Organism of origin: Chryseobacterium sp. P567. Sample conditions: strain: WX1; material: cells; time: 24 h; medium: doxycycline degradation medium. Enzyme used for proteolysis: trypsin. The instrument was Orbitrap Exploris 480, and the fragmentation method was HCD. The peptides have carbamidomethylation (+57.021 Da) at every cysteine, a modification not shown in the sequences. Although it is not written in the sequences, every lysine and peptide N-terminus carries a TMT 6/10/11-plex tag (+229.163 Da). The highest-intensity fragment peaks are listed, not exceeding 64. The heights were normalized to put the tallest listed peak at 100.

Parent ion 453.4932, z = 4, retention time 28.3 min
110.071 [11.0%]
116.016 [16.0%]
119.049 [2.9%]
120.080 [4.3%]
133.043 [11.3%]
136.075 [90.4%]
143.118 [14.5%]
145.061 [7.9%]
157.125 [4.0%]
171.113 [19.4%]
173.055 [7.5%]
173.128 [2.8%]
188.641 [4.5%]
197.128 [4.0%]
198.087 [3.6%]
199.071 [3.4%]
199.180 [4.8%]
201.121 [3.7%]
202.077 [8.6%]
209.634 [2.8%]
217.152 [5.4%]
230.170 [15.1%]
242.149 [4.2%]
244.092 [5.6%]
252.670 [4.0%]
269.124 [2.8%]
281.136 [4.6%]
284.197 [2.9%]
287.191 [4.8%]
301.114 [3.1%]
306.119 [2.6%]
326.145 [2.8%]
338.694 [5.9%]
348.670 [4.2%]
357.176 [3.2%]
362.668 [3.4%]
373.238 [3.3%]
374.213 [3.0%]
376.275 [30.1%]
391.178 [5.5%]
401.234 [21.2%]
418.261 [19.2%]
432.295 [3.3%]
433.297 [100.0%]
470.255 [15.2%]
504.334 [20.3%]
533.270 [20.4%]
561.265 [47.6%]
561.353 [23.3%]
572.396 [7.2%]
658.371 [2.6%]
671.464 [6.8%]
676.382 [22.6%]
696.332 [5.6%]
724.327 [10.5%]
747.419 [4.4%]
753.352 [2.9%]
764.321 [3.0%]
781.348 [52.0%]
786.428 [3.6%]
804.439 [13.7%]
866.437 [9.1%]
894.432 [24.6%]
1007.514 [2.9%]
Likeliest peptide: GNCYGIIGAN[+0.9840]GAGK
Confidence: 0.99
Modifications: deamidation on N10
Mass error: -0.7 ppm
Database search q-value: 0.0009
Precursor neutral mass: 1809.944 Da
Annotated peaks: y1 = 376.275 | y1^2+ = 188.641 | y2 = 433.297 | y2^2+ = 217.152 | y3 = 504.334 | y3^2+ = 252.670 | y4 = 561.353 | y5 = 676.382 | y5^2+ = 338.694 | y6 = 747.419 | y6^2+ = 374.213 | y7 = 804.439 | b1 = 287.191 | b2 = 401.234 | b3 = 561.265 | b4 = 724.327 | b5 = 781.348 | b6 = 894.432 | b7 = 1007.514 | b5-NH3 = 764.321 | a2 = 373.238 | a3 = 533.270 | a4 = 696.332 | a5 = 753.352 | a6 = 866.437 | int GI-CO = 143.118 | int N[+0.9840]G-CO = 145.061 | int GI = 171.113 | int N[+0.9840]G = 173.055 | int IGA = 242.149 | int GAN[+0.9840] = 244.092 | int GII = 284.197 | int GAN[+0.9840]G = 301.114 | int IGAN[+0.9840] = 357.176 | imm(C(cam)) = 133.043 | imm(Y) = 136.075 | cleaved tag = 230.170